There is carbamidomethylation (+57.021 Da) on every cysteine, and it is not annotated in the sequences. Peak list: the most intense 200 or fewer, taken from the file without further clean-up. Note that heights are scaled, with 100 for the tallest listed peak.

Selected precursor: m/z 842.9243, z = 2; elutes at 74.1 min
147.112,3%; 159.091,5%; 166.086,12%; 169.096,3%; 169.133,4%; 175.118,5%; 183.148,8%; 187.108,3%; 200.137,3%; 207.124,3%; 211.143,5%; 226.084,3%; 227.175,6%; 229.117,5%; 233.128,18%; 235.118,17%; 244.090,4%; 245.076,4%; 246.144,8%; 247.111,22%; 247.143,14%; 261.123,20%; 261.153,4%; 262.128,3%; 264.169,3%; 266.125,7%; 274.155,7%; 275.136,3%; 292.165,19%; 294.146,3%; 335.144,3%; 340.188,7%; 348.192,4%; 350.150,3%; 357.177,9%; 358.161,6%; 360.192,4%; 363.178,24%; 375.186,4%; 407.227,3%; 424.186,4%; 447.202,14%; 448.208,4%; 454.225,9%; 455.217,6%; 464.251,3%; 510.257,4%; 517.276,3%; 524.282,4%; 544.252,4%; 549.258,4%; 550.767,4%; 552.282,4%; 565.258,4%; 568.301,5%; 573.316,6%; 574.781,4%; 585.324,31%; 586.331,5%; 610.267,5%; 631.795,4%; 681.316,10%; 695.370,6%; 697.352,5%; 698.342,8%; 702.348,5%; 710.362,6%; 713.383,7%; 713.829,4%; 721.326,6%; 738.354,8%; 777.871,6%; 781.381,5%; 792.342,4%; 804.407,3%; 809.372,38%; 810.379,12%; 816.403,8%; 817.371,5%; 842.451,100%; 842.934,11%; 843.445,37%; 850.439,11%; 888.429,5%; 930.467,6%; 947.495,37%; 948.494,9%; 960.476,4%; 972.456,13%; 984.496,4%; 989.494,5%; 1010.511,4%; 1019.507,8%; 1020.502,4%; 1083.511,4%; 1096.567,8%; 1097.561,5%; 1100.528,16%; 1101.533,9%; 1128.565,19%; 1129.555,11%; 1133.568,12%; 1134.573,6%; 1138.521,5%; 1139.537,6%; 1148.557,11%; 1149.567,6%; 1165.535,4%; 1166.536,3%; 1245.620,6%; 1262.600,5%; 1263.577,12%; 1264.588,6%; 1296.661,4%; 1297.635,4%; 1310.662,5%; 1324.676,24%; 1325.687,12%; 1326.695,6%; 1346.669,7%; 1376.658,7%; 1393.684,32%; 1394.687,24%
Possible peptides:
- KYPYWPHQPIENL	secure
Mods: none; Calculated mass: 1683.8409 Da; Bonds covered: 8 of 12; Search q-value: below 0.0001; Source protein: ATP synthase peripheral stalk subunit d, mitochondrial (ATP5PD, O75947); Position in protein: 149-161; Observed mass: 1683.834 Da
What each peak is: 159.091 [imm W], 229.117 [y(2)-17], 246.144 [y(2)], 264.169 [a(2)], 274.155 [b(2)-18], 275.136 [b(2)-17], 292.165 [b(2)], 340.188 [int. PIE], 357.177 [y(3)-18], 358.161 [y(3)-17], 363.178 [int. PHQ], 375.186 [y(3)], 424.186 [int. YPY], 447.202 [int. PYW], 448.208 [int. PYW+i], 454.225 [int. PIEN], 524.282 [a(4)], 544.252 [int. PYWP], 549.258 [int. WPHQ], 550.767 [b(8)^2], 552.282 [b(4)], 568.301 [y(5)-17], 573.316 [int. PHQPI], 585.324 [y(5)], 586.331 [y(5)+i], 610.267 [int. YPYW], 681.316 [int. PYWPH], 695.370 [y(6)-18], 697.352 [y(11)^2], 710.362 [a(5)], 713.383 [y(6)], 721.326 [b(5)-17], 738.354 [b(5)], 809.372 [int. PYWPHQ], 810.379 [int. PYWPHQ+i], 850.439 [y(7)], 930.467 [y(8)-17], 947.495 [y(8)], 948.494 [y(8)+i], 972.456 [b(7)], 1083.511 [b(8)-17], 1100.528 [b(8)], 1101.533 [b(8)+i], 1133.568 [y(9)], 1134.573 [y(9)+i], 1310.662 [b(10)], 1376.658 [y(11)-17], 1393.684 [y(11)], 1394.687 [y(11)+i]

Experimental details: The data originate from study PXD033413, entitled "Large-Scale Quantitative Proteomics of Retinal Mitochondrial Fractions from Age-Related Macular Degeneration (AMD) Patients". The sample under study is from Homo sapiens. Sample details: material: retinal pigment epithelium, organelle-enriched fraction; clinical group: early AMD (Minnesota Grading System stage 2). Digested with trypsin. Data acquired on Orbitrap Fusion Lumos.